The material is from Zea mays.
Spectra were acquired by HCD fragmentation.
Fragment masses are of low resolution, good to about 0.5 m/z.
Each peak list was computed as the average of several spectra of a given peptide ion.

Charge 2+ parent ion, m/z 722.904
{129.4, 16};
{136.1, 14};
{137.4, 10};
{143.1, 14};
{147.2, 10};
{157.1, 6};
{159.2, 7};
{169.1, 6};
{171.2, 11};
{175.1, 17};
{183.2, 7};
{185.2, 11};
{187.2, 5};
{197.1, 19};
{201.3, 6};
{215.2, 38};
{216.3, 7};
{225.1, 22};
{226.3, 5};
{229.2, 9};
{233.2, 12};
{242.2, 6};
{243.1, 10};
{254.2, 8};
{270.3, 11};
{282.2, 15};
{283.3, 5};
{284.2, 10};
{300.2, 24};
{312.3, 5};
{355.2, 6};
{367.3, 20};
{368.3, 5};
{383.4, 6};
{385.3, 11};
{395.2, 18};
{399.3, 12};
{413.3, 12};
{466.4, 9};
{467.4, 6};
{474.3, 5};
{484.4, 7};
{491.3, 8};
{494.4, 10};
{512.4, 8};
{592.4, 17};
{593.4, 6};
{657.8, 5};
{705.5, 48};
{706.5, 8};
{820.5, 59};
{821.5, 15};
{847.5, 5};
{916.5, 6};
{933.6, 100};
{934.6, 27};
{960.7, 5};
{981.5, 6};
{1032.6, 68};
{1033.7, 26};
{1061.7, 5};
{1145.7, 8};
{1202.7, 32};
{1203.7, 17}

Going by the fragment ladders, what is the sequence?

Precursor m/z 722.904, charge 2+, neutral mass 1443.793 Da.

The y ladder begins at 19.018 (water plus a proton) and is read from the C-terminus:
y1 175.1: +156.1 = R
y? 491.3: +316.2 = a gap that this step does not resolve
y? 592.4: +101.1 = T
y? 705.5: +113.1 = L/I
y? 820.5: +115.0 = D
y? 933.6: +113.1 = L/I
y? 1032.6: +99.0 = V
y? 1145.7: +113.1 = L/I
y? 1202.7: +57.0 = G
The whole peptide (MH+) lies 242.1 above the last y ion, matching a gap that may be E + L/I, or K/Q + N (this step gives no order)

b series, read from the N-terminus, starting from a proton (1.007):
b2 243.1: +242.1 = a gap that may be E + L/I, or K/Q + N (this step gives no order)
b3 300.2: +57.1 = G
b4 413.3: +113.1 = L/I
b5 512.4: +99.1 = V

Reading, N- to C-terminus: {242.1}GLVLDLT{316.2}R (unresolved stretches are given as masses). L = Leu or Ile.

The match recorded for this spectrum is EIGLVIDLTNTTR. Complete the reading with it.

- EI: calculated 242.127, observed 242.1
- NTT: calculated 316.138, observed 316.2
Whole peptide: calculated 1443.793 Da, measured 1443.793.

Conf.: high
Assigned peaks:
157.1 y1-H2O
175.1 y1
215.2 a2
225.1 b2-H2O
243.1 b2
282.2 b3-H2O
300.2 b3
385.3 a4
395.2 b4-H2O
413.3 b4
474.3 y4-NH3
484.4 a5
491.3 y4
494.4 b5-H2O
512.4 b5
592.4 y5
593.4 y5 13C
705.5 y6
706.5 y6 13C
820.5 y7
821.5 y7 13C
916.5 y8-NH3
933.6 y8
934.6 y8 13C
1032.6 y9
1033.7 y9 13C
1145.7 y10
1202.7 y11
1203.7 y11 13C